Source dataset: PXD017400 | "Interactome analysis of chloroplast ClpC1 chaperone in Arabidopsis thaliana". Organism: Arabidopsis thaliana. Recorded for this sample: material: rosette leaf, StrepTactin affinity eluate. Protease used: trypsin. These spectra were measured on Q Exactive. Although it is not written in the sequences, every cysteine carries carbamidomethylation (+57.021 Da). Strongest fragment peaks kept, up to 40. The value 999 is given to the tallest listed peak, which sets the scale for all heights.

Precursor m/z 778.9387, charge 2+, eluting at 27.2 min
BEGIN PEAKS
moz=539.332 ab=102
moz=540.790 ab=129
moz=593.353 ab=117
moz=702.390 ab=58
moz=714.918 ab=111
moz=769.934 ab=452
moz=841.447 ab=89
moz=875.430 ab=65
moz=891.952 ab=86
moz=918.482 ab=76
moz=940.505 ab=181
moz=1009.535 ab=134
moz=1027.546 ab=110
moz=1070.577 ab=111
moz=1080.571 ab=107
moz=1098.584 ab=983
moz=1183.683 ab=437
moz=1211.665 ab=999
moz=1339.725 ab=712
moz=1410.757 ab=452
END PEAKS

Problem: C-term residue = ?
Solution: That is lysine (K).

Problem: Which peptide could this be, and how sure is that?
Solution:
- EIELRAEVSAIQAK | 0.99

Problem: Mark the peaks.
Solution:
593.353: y11 2+
841.447: b7
940.505: b8
1027.546: b9
1098.584: b10
1211.665: b11
1339.725: b12
1410.757: b13
1009.535: b9-H2O
1080.571: b10-H2O
540.790: b10-H2O 2+
769.934: p-H2O 2+

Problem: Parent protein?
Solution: Chaperone protein ClpC1, chloroplastic (CLPC1, Q9FI56), residues 540 to 553.